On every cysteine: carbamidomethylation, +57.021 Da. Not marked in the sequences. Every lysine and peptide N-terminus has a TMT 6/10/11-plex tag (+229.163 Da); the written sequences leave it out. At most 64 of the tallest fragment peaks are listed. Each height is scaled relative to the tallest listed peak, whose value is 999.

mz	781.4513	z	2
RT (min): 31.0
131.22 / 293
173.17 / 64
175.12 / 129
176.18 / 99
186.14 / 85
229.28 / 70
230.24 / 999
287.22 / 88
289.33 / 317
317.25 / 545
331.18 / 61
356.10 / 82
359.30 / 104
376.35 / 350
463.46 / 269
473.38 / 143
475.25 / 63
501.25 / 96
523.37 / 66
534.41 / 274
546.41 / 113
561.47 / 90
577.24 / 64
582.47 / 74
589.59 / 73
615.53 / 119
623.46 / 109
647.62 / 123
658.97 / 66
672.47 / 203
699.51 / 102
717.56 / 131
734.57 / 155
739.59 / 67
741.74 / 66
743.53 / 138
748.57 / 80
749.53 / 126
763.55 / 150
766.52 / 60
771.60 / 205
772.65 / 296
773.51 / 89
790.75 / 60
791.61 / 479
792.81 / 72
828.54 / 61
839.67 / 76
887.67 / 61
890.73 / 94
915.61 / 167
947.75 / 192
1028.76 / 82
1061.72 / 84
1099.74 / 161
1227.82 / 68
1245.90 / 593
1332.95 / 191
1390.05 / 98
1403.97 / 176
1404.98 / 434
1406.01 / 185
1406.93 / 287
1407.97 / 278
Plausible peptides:
1. SPSNGVGSLASK, confident
Molecular formula: C61[13C]8H118N16[15N]2O22
Cleavages seen: 10 of 11
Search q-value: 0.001
Protein: Trimeric intracellular cation channel type B (TMEM38B, Q9NVV0)
Species: Homo sapiens
Ion assignments: 1245.90 [y_11], 317.25 [b_1], 791.61 [y_6], 376.35 [y_1], 289.33 [a_1], 772.65 [precursor-H2O²⁺], 534.41 [y_3], 463.46 [y_2], 771.60 [b_6], 672.47 [b_5], 947.75 [y_8], 915.61 [b_8], 1099.74 [b_10], 734.57 [y_5], 473.38 [a_3], 743.53 [a_6], 717.56 [y_5-NH3], 647.62 [y_4], 615.53 [b_4], 623.46 [y_11²⁺], 890.73 [y_7], 1061.72 [y_9], 1028.76 [b_9], 792.81 [y_6 M+1], 1227.82 [y_11-H2O], 828.54 [b_7], 887.67 [a_8]

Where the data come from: Sampled organism(s): Homo sapiens. Proteolysis was carried out with trypsin. These are HCD spectra acquired on Orbitrap Fusion. Fragment tolerance: 0.5 m/z.